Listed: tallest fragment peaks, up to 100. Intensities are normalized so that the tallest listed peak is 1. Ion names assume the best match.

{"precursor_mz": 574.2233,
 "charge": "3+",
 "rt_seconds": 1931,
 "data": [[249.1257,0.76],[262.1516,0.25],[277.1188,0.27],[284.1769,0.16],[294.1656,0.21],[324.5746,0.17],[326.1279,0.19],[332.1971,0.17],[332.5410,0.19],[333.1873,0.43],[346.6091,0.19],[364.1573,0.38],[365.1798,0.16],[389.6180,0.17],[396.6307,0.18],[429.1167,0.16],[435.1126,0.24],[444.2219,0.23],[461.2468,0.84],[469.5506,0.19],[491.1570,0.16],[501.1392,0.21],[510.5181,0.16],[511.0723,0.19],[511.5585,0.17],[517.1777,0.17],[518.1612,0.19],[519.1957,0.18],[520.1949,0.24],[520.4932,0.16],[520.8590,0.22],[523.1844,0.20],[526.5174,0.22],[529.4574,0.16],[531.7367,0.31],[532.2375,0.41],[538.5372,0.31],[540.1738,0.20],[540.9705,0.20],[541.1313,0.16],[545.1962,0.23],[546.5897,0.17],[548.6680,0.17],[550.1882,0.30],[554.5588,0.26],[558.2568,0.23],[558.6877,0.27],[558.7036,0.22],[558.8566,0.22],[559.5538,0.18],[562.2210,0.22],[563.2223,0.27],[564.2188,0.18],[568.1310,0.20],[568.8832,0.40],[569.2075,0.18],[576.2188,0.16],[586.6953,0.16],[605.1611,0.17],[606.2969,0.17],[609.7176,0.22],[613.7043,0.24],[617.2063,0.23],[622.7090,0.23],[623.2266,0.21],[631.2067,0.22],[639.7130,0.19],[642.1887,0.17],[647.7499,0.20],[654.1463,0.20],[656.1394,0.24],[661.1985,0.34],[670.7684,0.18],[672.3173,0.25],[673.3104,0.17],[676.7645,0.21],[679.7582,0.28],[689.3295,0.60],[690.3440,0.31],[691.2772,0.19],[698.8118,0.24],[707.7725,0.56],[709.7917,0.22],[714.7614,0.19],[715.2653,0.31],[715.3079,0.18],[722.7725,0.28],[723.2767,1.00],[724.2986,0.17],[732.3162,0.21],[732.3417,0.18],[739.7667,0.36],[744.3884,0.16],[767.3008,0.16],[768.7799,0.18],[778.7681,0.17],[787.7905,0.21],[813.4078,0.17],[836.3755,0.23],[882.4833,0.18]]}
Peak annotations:
- 262.15: y2
- 333.19: y3
- 461.25: y4
- 689.33: y6
- 836.38: y7
- 531.74: y9(2+)
- 622.71: y10(2+)
- 722.77: y12(2+)
- 277.12: b2
- 364.16: b3
- 444.22: y4-NH3
- 558.26: y5-NH3
- 672.32: y6-NH3
- 613.70: y10-H2O(2+)
- 778.77: y13-NH3(2+)
- 249.13: a2
Plausible peptides:
* FESLEPEM[Oxidation]NNQASR with an iron(III) ion in place of three protons (+52.911 Da); the site is not settled	0.90
Taxon: Homo sapiens

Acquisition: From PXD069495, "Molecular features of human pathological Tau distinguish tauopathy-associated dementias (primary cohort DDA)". Sample source (organism): Homo sapiens. Experimental condition: material: cerebral cortex; clinical group: chronic traumatic encephalopathy; extract: sarkosyl-insoluble fraction. Proteolysis was carried out with trypsin. Instrument of acquisition: timsTOF Pro.